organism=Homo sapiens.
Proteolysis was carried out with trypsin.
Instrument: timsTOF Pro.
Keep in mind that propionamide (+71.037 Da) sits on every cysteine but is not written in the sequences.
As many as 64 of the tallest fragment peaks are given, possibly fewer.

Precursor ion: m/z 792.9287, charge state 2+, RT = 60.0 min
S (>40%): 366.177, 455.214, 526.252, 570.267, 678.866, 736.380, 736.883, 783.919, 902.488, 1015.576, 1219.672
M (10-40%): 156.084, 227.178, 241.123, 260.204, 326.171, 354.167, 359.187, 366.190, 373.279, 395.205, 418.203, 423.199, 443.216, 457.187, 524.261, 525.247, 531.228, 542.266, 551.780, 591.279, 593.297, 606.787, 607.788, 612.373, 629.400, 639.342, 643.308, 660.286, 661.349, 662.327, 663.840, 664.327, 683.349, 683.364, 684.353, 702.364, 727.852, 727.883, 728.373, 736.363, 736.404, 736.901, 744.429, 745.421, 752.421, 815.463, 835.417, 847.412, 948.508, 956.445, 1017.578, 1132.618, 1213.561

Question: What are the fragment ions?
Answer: 373.279 [y3 +LIK] | 629.400 [y5 +QQ] | 744.429 [y6 +D] | 815.463 [y7 +A] | 902.488 [y8 +S] | 1015.576 [y9 +L] | 1219.672 [y11 +GF] | 678.866 [y12^2+ +H] | 736.380 [y13^2+ +N(deam)] | 366.177 [b3 +IN(deam)H] | 423.199 [b4 +G] | 570.267 [b5 +F] | 683.349 [b6 +L] | 956.445 [b9 +SAD] | 606.787 [b11^2+ +QQ] | 612.373 [y5-NH3] | 395.205 [a4] | 783.919 [prec-H2O^2+] | 736.883 [y13^2+ isotope]

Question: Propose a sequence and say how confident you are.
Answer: IN(deam)HGFLSADQQLIK, near certain

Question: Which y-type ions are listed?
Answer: y3, y5, y6, y7, y8, y9, y11, y12 and y13.